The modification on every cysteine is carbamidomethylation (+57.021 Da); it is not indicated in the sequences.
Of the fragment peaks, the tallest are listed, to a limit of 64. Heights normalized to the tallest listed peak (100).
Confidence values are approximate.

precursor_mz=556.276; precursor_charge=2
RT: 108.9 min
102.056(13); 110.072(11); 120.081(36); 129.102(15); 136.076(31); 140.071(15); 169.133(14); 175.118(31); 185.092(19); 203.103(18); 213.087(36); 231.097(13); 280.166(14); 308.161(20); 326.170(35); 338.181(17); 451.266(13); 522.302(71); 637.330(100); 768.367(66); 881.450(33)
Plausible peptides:
* ETLMDALYR (confident, 99%)
Modified residues: none
Chemical formula: C48H78N12O16S
Theoretical neutral mass: 1110.5379 Da
Cleavages seen: 7 of 8
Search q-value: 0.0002
Order not shown by the fragments: E1-T2
Marked peaks:
637.330,y_5
522.302,y_4
768.367,y_6
213.087,b_2-18
326.170,b_3-18
881.450,y_7
136.076,imm(Y)
175.118,y_1
203.103,a_2
338.181,y_2
451.266,y_3
231.097,b_2
102.056,a_1

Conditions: The protease here was trypsin. Mass spectrometer: Q Exactive HF. Fragmentation method: HCD.